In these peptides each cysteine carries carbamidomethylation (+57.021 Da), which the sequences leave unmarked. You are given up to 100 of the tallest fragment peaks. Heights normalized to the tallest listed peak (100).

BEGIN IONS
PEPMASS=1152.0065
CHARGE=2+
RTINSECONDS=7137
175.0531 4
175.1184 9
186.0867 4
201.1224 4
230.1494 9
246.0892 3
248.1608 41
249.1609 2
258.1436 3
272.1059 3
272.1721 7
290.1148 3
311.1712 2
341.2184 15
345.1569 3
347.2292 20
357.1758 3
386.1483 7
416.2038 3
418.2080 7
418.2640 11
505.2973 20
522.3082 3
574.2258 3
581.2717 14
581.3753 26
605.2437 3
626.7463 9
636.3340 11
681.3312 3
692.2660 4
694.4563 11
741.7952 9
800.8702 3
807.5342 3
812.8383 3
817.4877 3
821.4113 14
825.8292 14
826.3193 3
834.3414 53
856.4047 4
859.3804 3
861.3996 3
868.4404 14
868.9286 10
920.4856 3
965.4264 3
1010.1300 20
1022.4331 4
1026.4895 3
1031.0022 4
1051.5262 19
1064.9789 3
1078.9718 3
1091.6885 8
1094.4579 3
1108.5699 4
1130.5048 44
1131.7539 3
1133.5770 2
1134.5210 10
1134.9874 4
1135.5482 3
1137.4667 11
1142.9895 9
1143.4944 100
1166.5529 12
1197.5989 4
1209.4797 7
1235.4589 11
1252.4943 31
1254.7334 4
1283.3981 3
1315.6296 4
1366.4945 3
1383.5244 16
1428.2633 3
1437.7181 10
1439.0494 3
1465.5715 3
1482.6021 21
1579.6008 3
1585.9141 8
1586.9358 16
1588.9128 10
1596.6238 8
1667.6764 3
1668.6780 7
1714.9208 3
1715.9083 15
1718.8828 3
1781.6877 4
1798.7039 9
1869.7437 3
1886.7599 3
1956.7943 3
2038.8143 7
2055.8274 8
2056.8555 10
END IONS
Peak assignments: 1143.4944: precursor-17^2+, 834.3414: b14^2+, 248.1608: y2, 1252.4943: b10, 1482.6021: b12, 347.2292: y3, 505.2973: y5, 1051.5262: y10, 1383.5244: b11, 821.4113: y8, 825.8292: b14-17^2+, 1166.5529: y11, 636.3340: y6, 1137.4667: b9, 1235.4589: b10-17, 418.2640: y4, 1798.7039: b15, 230.1494: y2-18, 1142.9895: precursor-18^2+, 741.7952: b12^2+, 626.7463: b10^2+, 1596.6238: b13, 2055.8274: b18, 2038.8143: b18-17, 856.4047: y15-18^2+, 692.2660: b11^2+, 201.1224: internal-VT, 1022.4331: b8, 175.0531: b1, 1781.6877: b15-17, 186.0867: internal-NA, 1667.6764: b14, 1579.6008: b13-17, 1078.9718: b19^2+, 1465.5715: b12-17, 1956.7943: b17, 920.4856: y9, 800.8702: y14^2+, 258.1436: internal-SAV, 1366.4945: b11-17, 246.0892: b2, 1064.9789: y19^2+, 859.3804: b7, 345.1569: internal-MVN, 574.2258: b5, 290.1148: internal-AMS, 272.1059: internal-AMS-18
Putative peptide: (carb)-MAEQAERYDDMVNAMSAVTK
Chance of being right: 75%
Observed mass: 2301.998 Da

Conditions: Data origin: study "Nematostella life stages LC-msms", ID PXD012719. The sample derives from Nematostella vectensis. Proteins were proteolysed with trypsin. Instrument used: Q Exactive. Fragmentation used: HCD.